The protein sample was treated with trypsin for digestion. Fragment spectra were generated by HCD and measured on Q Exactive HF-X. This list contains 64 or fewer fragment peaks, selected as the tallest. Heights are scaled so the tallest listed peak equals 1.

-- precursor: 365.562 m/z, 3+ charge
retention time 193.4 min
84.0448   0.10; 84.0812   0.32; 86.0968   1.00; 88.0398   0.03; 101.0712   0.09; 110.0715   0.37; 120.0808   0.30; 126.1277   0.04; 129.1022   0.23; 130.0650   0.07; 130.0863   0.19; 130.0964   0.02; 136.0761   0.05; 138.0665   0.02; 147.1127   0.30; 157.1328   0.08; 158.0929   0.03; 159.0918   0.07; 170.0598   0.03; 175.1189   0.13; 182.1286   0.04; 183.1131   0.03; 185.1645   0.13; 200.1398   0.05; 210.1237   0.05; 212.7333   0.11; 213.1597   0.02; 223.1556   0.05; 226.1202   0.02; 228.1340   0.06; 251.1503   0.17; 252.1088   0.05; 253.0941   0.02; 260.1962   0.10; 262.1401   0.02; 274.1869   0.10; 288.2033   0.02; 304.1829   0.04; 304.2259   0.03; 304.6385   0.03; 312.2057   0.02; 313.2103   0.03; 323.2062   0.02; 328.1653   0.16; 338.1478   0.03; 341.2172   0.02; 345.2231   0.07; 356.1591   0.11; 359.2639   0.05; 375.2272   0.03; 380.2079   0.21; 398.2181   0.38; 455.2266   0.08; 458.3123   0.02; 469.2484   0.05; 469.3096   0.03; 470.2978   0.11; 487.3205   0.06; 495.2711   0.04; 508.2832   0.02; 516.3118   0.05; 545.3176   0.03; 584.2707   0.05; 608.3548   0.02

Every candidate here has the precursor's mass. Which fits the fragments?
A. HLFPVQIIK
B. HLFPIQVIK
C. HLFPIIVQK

B, HLFPIQVIK. Matched b and y ions stand at 5 for A, 8 for B and 6 for C.

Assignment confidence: near certain
What each peak is: {"84.0448": "immonium Q-NH3", "84.0812": "immonium K-NH3", "86.0968": "immonium L/I", "101.0712": "immonium Q", "110.0715": "immonium H", "120.0808": "immonium F", "129.1022": "y(1)-H2O", "130.0863": "y(1)-NH3", "147.1127": "y(1)", "185.1645": "internal VI-CO", "200.1398": "internal QV-CO", "213.1597": "internal VI", "223.1556": "a(2)", "228.1340": "internal QV", "251.1503": "b(2)", "260.1962": "y(2)", "341.2172": "internal IQV", "359.2639": "y(3)", "380.2079": "b(3)-H2O", "398.2181": "b(3)", "469.3096": "y(4)-H2O", "470.2978": "y(4)-NH3", "487.3205": "y(4)", "495.2711": "b(4)", "608.3548": "b(5)"}